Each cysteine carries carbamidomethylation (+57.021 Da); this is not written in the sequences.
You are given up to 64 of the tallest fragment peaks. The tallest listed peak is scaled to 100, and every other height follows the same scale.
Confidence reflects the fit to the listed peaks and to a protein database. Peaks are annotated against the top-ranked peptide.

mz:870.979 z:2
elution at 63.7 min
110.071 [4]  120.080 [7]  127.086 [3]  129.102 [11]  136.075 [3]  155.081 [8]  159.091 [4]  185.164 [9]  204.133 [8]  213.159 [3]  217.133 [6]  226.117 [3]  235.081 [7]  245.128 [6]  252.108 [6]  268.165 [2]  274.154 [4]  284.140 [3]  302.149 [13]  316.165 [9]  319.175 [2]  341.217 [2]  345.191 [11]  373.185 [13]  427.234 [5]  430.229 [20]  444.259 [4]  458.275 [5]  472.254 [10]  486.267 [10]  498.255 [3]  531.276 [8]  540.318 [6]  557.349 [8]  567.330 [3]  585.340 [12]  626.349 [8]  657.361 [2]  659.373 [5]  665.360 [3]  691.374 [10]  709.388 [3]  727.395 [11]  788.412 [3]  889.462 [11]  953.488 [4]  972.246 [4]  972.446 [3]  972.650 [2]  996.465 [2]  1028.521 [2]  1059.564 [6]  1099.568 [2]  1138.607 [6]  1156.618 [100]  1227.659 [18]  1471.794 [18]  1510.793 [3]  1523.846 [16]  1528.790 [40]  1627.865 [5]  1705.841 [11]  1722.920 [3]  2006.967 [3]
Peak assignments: y2 +GK = 204.13 | y4 +PE = 430.23 | y5 +T = 531.28 | y6 +K = 659.37 | y7 +E = 788.41 | y8 +T = 889.46 | y10 +GI = 1059.56 | y11 +P = 1156.62 | y12 +A = 1227.66 | y15 +GPF = 1528.79 | y16 +V = 1627.87 | b2 +LV = 213.16 | b6 = 585.34 | y1-H2O = 129.10 | y11-H2O = 1138.61 | y14-H2O++ = 727.40 | y15-H2O = 1510.79 | b6-H2O = 567.33 | a2 = 185.16 | GP-CO internal = 127.09 | GP internal = 155.08 | PF-CO internal = 217.13 | APG internal = 226.12 | PF internal = 245.13 | PGI internal = 268.17 | GPF internal = 302.15 | PFA internal = 316.17 | GPFA internal = 373.19 | PGITE internal = 498.26 | PGITEK internal = 626.35 | immonium F = 120.08
Likeliest peptide: LVGPFAPGITEKTPEGK
Estimated confidence: 0.99
Mods: none
Elemental formula: C80H129N19O24
Explained intensity: 67%
Backbone bonds with an ion: 11 of 16
Order not shown by the fragments: G3-F5, G8-I9, P14-E15, G16-K17

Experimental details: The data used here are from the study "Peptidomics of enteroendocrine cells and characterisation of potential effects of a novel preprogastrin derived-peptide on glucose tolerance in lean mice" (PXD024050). Sample source (organism): Mus musculus. The workflow contained no protease digestion step. Instrument for these spectra: Q Exactive.